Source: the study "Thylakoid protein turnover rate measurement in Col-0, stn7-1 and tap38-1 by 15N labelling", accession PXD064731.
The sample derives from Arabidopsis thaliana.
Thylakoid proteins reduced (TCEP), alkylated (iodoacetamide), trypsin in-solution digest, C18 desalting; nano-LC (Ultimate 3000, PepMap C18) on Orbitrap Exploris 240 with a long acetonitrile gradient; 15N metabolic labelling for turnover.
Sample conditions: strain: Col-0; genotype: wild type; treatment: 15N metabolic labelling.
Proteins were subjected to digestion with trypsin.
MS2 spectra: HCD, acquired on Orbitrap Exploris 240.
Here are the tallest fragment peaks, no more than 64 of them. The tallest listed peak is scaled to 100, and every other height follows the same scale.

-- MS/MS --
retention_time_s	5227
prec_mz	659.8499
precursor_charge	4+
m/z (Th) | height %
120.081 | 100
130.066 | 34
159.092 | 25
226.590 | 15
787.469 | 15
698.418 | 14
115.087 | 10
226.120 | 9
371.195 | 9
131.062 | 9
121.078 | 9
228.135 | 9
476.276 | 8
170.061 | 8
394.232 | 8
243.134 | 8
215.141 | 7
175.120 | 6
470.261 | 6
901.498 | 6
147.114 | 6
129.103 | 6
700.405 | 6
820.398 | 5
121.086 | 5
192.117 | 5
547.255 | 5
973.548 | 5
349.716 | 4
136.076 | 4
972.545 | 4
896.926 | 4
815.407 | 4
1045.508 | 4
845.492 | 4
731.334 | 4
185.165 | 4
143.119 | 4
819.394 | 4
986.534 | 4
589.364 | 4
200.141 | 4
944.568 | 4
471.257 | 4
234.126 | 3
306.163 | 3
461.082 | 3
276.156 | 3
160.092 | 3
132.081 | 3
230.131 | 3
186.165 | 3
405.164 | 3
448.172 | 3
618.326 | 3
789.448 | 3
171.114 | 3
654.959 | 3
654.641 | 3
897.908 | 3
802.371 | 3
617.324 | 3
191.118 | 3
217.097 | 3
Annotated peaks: 147.114 = y1, 276.156 = y2, 476.276 = y4, 589.364 = y5, 787.469 = y7, 394.232 = y7^2+, 901.498 = y8, 972.545 = y9, 243.134 = b2, 371.195 = b3, 470.261 = b4, 617.324 = b5, 819.394 = b7, 129.103 = y1-H2O, 130.066 = y2-NH3^2+, 230.131 = y4-NH3^2+, 802.371 = b7-NH3, 215.141 = a2, 200.141 = internal-QV-CO, 226.120 = internal-PQ, 228.135 = internal-QV, 120.081 = F immonium, 121.086 = F immonium isotope, 973.548 = y9 isotope
Interpretation: LEQVFSDPQVLNFFANPTITVEK
Match probability: 99%
Mods: none; Monoisotopic mass: 2635.3534 Da; Share of listed intensity explained: 56%; Backbone bonds with an ion: 12 of 22; Species: Arabidopsis thaliana; Residues whose order the peaks leave open: L1-E2, S6-D7, P8-F14, P17-T18, T20-V21